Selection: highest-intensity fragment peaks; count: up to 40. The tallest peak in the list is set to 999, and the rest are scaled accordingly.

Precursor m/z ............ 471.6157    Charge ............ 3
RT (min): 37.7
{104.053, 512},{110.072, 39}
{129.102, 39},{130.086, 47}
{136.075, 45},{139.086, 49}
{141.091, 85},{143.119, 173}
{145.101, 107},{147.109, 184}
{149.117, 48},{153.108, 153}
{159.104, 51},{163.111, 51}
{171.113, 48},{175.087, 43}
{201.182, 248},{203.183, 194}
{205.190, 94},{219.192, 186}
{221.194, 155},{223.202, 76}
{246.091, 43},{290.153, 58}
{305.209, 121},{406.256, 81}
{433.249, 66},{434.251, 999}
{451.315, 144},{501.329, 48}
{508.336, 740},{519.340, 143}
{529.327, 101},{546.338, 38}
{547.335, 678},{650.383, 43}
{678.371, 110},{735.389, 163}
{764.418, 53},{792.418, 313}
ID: (+304.21)-ELMGGIGK(+304.21)
Assignment confidence: high
PTMs: an iTRAQ 8-plex tag on the N-terminus and an iTRAQ 8-plex tag on K8 | Molecular formula: C48[13C]14H109N15[15N]2O17S | Calculated monoisotopic mass: 1411.8318 Da | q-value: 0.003
Explained peaks: 434.251 [b1]; 508.336 [y2]; 547.335 [b2]; 104.053 [immonium M]; 792.418 [b5]; 735.389 [b4]; 451.315 [y1]; 519.340 [a2]; 305.209 [intact tag]; 678.371 [b3]; 529.327 [b2-H2O]; 406.256 [a1]; 764.418 [a5]; 171.113 [internal GI]; 650.383 [a3]

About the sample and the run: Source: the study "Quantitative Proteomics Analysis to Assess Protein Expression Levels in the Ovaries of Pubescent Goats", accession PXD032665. Sample source (organism): Capra hircus. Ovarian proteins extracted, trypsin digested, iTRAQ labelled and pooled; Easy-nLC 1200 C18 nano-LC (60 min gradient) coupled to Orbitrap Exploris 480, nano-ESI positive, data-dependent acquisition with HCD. The sample: strain: Anhui white goat; material: ovary; itraq mix: prepubertal and pubertal ovaries. The proteins underwent trypsin digestion.